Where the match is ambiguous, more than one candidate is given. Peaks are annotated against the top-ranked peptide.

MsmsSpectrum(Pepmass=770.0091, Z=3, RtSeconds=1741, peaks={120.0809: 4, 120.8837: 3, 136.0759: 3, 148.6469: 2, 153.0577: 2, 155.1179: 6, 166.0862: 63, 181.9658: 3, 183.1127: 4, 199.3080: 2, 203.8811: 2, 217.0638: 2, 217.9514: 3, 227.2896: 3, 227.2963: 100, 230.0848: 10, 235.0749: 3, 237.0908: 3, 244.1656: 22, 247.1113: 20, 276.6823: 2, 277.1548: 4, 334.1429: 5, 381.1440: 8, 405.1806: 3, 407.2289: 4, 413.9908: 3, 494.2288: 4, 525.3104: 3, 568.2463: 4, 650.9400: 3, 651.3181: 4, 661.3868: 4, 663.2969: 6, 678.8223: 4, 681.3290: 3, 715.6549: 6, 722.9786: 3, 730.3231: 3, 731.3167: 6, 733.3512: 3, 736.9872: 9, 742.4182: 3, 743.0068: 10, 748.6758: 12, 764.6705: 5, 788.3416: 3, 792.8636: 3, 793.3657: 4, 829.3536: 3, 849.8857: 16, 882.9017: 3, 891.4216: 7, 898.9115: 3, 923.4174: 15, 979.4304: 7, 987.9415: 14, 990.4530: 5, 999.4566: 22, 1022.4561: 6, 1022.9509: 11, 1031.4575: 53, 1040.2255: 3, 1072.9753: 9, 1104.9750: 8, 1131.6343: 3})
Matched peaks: 244.1656 is y2, 407.2289 is y3, 678.8223 is y10^2, 792.8636 is y12^2, 849.8857 is y13^2, 923.4174 is y14^2, 987.9415 is y15^2, 1031.4575 is y16^2, 1104.9750 is y17^2, 736.9872 is y17^3, 247.1113 is b2, 334.1429 is b3, 733.3512 is y6-64, 891.4216 is y14-64^2, 979.4304 is y15-17^2, 999.4566 is y16-64^2, 1022.4561 is y16-18^2, 1022.9509 is y16-17^2, 1072.9753 is y17-64^2, 183.1127 is b2-64, 748.6758 is precursor-64^3, 120.0809 is immonium F, 136.0759 is immonium Y, 793.3657 is y12^2 M+1
What it could be: {"VM(ox)SEFNNNFRQQM(ox)ENYPK": 0.99}
PTMs: oxidation on M2 and oxidation on M13
Cleavages seen: 9 of 17
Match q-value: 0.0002
Observed mass: 2307.005 Da
Order not fixed by the main ion series: F9-N15, P17-K18

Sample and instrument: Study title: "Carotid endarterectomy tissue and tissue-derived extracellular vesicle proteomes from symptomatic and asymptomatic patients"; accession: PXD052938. The material is from Homo sapiens. Tissue was pulverised and extracted in RIPA buffer. EVs were isolated by collagenase digestion, size exclusion chromatography and density gradient ultracentrifugation. Digestion used the PreOmics iST kit (Lys-C/trypsin). Label-free LC-MS/MS was run on an Orbitrap Exploris 480. The protein sample was treated with trypsin for digestion. The instrument was Orbitrap Exploris 480, and the fragmentation method was HCD.